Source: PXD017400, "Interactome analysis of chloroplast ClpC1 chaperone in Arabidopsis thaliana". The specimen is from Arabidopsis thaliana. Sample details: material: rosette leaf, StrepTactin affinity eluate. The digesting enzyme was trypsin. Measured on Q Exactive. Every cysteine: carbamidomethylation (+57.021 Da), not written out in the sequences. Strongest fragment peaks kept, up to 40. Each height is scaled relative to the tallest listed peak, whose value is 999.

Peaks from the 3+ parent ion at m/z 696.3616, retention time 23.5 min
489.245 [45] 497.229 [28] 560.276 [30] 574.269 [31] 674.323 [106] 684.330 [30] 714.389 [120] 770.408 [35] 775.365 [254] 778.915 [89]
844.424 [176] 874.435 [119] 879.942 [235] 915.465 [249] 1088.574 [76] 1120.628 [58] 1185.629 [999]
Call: SAVAAMEGGKPTIVTNAEGQR, probability 99%
Modifications: none
Molecular formula: C86H147N27O31S
Calculated monoisotopic mass: 2086.0477 Da
Precursor mass error: +7.3 ppm
Bonds covered: 12 of 20
Peptide ends: one end was not made by the enzyme
Marked peaks: 1185.629 is y_11, 775.365 is y_7, 915.465 is y_18++, 879.942 is y_17++, 844.424 is y_16++, 714.389 is y_14++, 874.435 is y_8, 674.323 is y_6, 778.915 is y_15++, 1088.574 is y_10, 489.245 is y_4, 560.276 is y_5